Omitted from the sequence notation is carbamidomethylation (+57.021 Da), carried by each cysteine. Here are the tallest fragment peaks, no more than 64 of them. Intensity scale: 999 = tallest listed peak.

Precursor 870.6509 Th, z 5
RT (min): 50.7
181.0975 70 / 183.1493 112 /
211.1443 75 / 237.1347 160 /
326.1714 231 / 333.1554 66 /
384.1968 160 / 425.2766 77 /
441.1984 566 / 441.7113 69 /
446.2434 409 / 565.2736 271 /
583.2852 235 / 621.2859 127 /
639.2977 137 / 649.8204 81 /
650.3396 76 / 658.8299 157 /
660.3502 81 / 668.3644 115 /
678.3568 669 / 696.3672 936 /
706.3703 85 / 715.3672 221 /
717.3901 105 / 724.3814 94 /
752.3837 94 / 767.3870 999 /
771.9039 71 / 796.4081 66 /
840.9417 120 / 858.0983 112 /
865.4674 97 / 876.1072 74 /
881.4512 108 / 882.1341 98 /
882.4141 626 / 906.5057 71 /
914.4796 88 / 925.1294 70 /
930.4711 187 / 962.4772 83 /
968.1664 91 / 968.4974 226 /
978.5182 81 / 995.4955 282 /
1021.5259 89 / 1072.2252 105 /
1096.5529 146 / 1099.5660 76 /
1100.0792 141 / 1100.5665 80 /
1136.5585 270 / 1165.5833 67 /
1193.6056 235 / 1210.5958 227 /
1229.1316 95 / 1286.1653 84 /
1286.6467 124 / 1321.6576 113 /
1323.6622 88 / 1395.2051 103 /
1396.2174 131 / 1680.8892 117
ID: VHSSATIPLDDPTLLFANAGMNQFKPIFLNTIDPSHPMAK [high]
Modified residues: none
Chemical formula: C197H306N50O57S2
Calculated mass: 4348.2024 Da
Error: +3.6 ppm
Share of listed intensity explained: 82%
Bonds covered: 22 of 39
From protein: Alanine--tRNA ligase, cytoplasmic (AARS1, P49588)
Organism: Homo sapiens
Neutral mass: 4348.218 Da
Identified fragments: 446.2434 is y4 | 767.3870 is y7 | 384.1968 is y7++ | 882.4141 is y8 | 441.7113 is y8++ | 995.4955 is y9 | 1096.5529 is y10 | 1210.5958 is y11 | 1323.6622 is y12 | 1680.8892 is y15 | 840.9417 is y15++ | 978.5182 is y17++ | 1099.5660 is y19++ | 1193.6056 is y21++ | 1229.1316 is y22++ | 1286.1653 is y23++ | 1321.6576 is y24++ | 881.4512 is y24+++ | 1395.2051 is y25++ | 930.4711 is y25+++ | 968.1664 is y26+++ | 237.1347 is b2 | 583.2852 is b6 | 696.3672 is b7 | 906.5057 is b9 | 1021.5259 is b10 | 1136.5585 is b11 | 724.3814 is b14++ | 565.2736 is b6-H2O | 678.3568 is b7-H2O | 658.8299 is b13-H2O++ | 715.3672 is b14-H2O++ | 771.9039 is b15-H2O++ | 183.1493 is int(IP-CO) | 211.1443 is int(IP) | 326.1714 is int(PLD) | 333.1554 is int(FAN) | 425.2766 is int(TIPL) | 441.1984 is int(PLDD) | 621.2859 is int(PSHPMA) | 639.2977 is int(PLDDPT) | 968.4974 is y26+++ M+1

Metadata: Sample organism: Homo sapiens. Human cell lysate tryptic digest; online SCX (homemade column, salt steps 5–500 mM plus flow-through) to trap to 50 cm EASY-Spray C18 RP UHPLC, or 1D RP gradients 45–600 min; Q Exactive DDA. The sample: run type: fraction series; material: cell lysate tryptic digest; method: 2D SCX-RP UHPLC-MS/MS, short gradients; fraction: SCX 500 mM salt step. Fragmentation mode: HCD.